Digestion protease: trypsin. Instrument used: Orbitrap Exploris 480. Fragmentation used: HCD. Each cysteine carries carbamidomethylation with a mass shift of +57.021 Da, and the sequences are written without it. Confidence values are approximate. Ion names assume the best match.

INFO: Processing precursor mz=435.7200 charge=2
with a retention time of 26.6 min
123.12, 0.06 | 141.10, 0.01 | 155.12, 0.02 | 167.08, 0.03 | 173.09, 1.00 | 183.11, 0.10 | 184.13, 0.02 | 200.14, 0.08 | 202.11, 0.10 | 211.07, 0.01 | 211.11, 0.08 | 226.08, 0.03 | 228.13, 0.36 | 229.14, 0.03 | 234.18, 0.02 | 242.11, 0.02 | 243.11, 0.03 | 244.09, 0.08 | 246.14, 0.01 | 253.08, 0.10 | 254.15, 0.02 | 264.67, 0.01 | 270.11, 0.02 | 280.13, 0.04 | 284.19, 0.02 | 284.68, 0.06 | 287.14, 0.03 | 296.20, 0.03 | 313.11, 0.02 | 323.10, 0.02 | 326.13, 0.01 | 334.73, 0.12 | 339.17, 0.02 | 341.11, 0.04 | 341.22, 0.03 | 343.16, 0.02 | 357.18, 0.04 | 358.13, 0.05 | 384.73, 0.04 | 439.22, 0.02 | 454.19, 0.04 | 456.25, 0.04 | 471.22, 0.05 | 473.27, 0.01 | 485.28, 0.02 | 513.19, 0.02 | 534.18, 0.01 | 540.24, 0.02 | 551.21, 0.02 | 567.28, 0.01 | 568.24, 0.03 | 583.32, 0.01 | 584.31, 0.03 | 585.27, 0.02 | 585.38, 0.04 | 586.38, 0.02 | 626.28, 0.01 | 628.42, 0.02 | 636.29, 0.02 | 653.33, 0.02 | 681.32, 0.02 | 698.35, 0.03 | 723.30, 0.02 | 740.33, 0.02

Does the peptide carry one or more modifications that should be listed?
No, nothing to report.

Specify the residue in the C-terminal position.
The residue is glycine (G).

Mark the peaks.
173.09 [y2 +PG], 287.14 [y3 +N], 228.13 [b2 +LN], 341.22 [b3 +I], 456.25 [b4 +D], 584.31 [b5 +Q], 698.35 [b6 +N], 270.11 [y3-NH3], 513.19 [y5-NH3], 626.28 [y6-NH3], 740.33 [y7-NH3], 211.11 [b2-NH3], 439.22 [b4-NH3], 567.28 [b5-NH3], 681.32 [b6-NH3], 200.14 [a2], 243.11 [int. QN], 244.09 [int. DQ], 343.16 [int. NID], 357.18 [int. IDQ], 358.13 [int. DQN], 471.22 [int. NIDQ]

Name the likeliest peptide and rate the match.
LNIDQNPG [0.95]